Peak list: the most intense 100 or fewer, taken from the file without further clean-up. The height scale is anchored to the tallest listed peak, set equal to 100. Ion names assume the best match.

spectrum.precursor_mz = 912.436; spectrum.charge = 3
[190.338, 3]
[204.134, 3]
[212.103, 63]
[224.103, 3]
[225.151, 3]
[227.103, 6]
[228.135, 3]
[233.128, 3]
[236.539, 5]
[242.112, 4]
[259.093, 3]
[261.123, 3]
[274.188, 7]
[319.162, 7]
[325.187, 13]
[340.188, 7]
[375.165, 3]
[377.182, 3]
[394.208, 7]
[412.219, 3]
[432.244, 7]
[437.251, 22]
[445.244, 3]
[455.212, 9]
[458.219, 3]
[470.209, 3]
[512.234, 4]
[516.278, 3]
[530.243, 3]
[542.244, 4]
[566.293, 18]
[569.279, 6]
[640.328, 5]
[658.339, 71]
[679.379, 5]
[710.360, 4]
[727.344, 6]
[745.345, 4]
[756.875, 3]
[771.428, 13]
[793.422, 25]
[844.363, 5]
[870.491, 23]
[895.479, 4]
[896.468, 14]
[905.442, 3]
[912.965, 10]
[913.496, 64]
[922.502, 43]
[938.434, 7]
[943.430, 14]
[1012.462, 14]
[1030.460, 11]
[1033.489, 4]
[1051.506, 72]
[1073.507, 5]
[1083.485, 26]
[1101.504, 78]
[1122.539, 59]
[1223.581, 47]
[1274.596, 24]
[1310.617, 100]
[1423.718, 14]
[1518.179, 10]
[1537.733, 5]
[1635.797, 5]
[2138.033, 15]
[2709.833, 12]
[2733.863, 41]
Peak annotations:
internal-PN: 212.103
internal-NL: 228.135
a(2): 233.128
internal-EE: 259.093
b(2): 261.123
y(2): 274.188
internal-PNL: 325.187
y(5)++: 340.188
b(3): 375.165
internal-PNLS: 412.219
y(3): 437.251
internal-PPMGS: 470.209
y(4): 566.293
b(5): 569.279
y(5): 679.379
y(6): 793.422
b(8): 844.363
y(7)-NH3: 905.442
b(9): 943.430
b(10)-H2O: 1012.462
b(10): 1030.460
y(8)-H2O: 1033.489
y(8): 1051.506
a(11): 1073.507
b(11)-H2O: 1083.485
b(11): 1101.504
y(9): 1122.539
y(10): 1223.581
y(11): 1310.617
y(12): 1423.718
y(13): 1537.733
Rank 1: YPNPPMGSVSAPNLSTAEENLEYVR
Est. probability: 99%
PTMs: none
Calculated mass: 2734.2908 Da
Explained intensity: 59%
Cleavages seen: 18 of 24
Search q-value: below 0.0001
Protein: Crk-like protein (Crkl, Q5U2U2)
Location: 105-129
Precursor neutral mass: 2734.286 Da
Stretches of unproven order: Y1-P2, M6-S8, V24-R25

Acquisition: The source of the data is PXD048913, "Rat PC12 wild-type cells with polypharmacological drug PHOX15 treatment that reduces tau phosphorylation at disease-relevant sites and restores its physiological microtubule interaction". Species sampled: Rattus norvegicus. Proteolysis was carried out with trypsin. MS/MS acquired on Q Exactive.